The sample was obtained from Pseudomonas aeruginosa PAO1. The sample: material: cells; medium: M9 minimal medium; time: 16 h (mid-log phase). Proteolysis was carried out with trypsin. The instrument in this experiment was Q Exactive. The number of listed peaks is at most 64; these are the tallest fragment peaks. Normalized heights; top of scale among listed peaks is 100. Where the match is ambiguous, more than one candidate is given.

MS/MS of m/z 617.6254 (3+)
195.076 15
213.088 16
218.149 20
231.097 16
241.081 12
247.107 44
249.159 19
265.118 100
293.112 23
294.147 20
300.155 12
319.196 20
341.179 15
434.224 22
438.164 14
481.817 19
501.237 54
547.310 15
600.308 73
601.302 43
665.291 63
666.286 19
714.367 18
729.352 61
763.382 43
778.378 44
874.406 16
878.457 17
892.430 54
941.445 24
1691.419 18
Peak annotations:
218.149: y2+
319.196: y3+
434.224: y4+
547.310: y5+
763.382: y7+
892.430: y8+
501.237: b4+
600.308: b5+
729.352: b6+
874.406: y8-H2O+
213.088: int(TE-H2O)
231.097: int(TE)
Candidate peptides:
- RNTEVETEETDIDTAK, high, 99%
Modified residues: none; Formula: C74H123N21O34; Calculated mass: 1849.8541 Da; Precursor error: +0.1 ppm; Matched intensity: 43%; Backbone bonds with an ion: 9 of 15; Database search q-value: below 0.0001; Protein's organism: Pseudomonas aeruginosa; Observed mass: 1849.854 Da; Order not fixed by the main ion series: R1-E4, T7-E8, T10-D11, A15-K16